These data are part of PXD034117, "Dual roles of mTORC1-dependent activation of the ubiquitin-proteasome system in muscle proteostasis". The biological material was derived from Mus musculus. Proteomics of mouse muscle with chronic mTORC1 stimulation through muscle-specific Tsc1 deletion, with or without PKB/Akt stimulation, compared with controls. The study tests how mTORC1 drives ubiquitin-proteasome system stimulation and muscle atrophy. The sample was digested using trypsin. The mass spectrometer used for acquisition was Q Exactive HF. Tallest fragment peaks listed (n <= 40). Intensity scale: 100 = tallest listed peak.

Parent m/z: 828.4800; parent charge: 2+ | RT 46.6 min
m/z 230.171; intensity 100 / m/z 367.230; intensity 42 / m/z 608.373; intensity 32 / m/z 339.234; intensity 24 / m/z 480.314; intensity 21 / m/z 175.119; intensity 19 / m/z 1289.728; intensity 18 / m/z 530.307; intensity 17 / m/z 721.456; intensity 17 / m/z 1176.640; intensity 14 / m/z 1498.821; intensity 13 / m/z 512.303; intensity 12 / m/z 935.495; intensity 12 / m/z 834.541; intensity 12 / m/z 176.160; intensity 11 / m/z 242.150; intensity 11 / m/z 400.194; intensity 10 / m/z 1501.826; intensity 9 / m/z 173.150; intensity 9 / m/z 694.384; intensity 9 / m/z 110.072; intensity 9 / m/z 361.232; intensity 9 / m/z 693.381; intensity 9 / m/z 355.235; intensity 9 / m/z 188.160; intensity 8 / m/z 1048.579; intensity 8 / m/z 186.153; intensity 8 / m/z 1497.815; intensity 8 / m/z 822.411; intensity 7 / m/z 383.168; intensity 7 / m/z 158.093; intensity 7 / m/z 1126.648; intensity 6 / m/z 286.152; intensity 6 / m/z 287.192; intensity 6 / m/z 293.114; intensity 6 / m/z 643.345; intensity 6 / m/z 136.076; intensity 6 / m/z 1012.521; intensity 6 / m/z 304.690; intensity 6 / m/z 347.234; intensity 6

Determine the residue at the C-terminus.
Arginine (R)

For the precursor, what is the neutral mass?
1654.945 Da, the result of (m/z minus 1.00728) times 2.

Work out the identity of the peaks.
mz,ion
175.119,y1 +R
530.307,y4 +INQ
822.411,y6 +YE
935.495,y7 +I
1048.579,y8 +I
1176.640,y9 +Q
1289.728,y10 +L
367.230,b1 +[TMT6plex]-H
480.314,b2 +L
608.373,b3 +Q
721.456,b4 +I
834.541,b5 +I
1126.648,b7 +YE
158.093,y1-NH3
286.152,y2-NH3
400.194,y3-NH3
339.234,a1
242.150,int LQ
293.114,int YE
355.235,int LQI
110.072,immonium H
136.076,immonium Y
230.171,whole tag

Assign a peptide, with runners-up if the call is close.
1) [TMT6plex]-HLQIIYEINQR: 99%